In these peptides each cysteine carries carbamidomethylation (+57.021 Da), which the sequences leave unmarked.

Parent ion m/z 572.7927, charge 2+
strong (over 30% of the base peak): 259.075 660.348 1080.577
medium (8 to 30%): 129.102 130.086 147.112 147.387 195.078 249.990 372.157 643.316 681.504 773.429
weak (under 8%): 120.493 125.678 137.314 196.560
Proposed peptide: (pyro)-QM(ox)LINENRK
Conf.: 99%
Modifications: cyclisation to pyroglutamate on the N-terminus and oxidation on M2 | Formula: C47H81N15O16S | Precursor mass error: +0.2 ppm | Backbone bonds with an ion: 4 of 8 | Protein: non-specific serine/threonine protein kinase (LOC113507599, A0A7E5WZD4) | Location: 781-789
Peak assignments:
* 129.102 = y1-H2O
* 130.086 = y1-NH3
* 147.112 = y1
* 195.078 = b2-CH4SO
* 259.075 = b2
* 372.157 = b3
* 643.316 = y5-NH3
* 660.348 = y5
* 773.429 = y6

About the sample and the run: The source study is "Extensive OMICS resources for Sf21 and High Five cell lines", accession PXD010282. Species listed for the study: Spodoptera frugiperda and Trichoplusia ni. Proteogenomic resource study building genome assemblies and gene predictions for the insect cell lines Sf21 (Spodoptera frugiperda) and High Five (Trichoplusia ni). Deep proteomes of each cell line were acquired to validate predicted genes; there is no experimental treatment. Protease used: trypsin. Note that fragments of known charge are reported as if singly charged.